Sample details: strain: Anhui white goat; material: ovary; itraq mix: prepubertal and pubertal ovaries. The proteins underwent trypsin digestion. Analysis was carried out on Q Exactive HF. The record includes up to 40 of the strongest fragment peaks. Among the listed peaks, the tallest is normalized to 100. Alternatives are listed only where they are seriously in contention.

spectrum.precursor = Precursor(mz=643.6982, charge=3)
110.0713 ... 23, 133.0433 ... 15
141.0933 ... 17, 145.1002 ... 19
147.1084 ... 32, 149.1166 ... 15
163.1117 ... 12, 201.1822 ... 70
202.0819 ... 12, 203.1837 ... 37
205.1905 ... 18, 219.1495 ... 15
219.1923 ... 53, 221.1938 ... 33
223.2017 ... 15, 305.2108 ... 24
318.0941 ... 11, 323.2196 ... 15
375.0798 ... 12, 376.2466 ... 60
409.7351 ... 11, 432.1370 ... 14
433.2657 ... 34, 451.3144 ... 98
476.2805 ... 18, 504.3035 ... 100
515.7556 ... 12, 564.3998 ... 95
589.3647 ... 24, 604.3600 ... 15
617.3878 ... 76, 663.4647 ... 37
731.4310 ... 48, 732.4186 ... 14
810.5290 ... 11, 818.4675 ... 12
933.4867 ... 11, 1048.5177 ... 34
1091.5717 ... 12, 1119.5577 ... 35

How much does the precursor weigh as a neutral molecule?
In daltons, 1928.073, from (m/z − 1.00728) × 3.

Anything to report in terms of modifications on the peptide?
Yes, the peptide carries an iTRAQ 8-plex tag on the N-terminus, deamidation on N7 and an iTRAQ 8-plex tag on K13.

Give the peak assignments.
int NS: 202.0819
whole tag: 305.2108
b1: 376.2466
b2: 433.2657
y1: 451.3144
b3: 504.3035
y2: 564.3998
b4: 617.3878
y3: 663.4647
b5: 731.4310
y4: 810.5290
b6: 818.4675
b7: 933.4867
b8: 1048.5177
b9: 1119.5577

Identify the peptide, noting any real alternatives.
[iTRAQ8plex]-AGALNSN[Deamidated]DAFVLK[iTRAQ8plex]
P(correct): 98%